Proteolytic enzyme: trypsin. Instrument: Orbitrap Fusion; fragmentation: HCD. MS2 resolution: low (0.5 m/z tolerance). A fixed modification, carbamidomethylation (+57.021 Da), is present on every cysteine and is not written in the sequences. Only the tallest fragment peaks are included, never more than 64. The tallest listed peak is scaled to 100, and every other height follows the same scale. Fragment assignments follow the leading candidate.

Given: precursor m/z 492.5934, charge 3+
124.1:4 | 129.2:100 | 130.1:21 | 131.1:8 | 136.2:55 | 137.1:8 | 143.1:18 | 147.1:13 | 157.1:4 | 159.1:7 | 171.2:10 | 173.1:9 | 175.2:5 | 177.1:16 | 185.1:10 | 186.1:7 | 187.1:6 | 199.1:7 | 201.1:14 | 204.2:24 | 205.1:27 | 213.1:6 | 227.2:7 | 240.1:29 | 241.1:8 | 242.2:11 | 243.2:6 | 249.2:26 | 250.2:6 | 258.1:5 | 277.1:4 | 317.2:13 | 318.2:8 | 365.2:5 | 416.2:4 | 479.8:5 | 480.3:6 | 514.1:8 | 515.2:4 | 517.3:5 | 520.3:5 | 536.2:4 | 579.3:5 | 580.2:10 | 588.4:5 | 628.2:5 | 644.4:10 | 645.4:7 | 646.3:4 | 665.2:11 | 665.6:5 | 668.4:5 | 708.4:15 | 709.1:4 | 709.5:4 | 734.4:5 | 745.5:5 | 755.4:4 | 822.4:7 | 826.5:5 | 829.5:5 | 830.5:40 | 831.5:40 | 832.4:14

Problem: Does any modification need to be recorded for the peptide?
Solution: No, there is none to report.

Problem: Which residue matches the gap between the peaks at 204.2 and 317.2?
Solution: The distance between the peaks is 113.0, which fits the residue mass of leucine or isoleucine (L/I), 113.1.

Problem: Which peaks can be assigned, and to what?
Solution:
- 147.1: y1 +K
- 204.2: y2 +G
- 317.2: y3 +L
- 517.3: y5 +AE
- 479.8: y9^2+
- 205.1: b2 +FG
- 129.2: y1-H2O
- 177.1: a2
- 580.2: b11^2+ or y11^2+
- 665.2: y13^2+ or b13^2+
- 830.5: b8 or y8

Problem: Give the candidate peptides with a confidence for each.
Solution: FGIAEKPSEAELGK (99%)

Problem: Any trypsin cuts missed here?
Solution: No missed cleavages.

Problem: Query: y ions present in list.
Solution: y1, y2, y3, y5 and y9.

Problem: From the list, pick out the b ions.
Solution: b2.

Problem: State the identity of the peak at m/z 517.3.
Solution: The ion at m/z 517.3 is y5, corresponding to the last 5 residues (AELGK), charge 1+.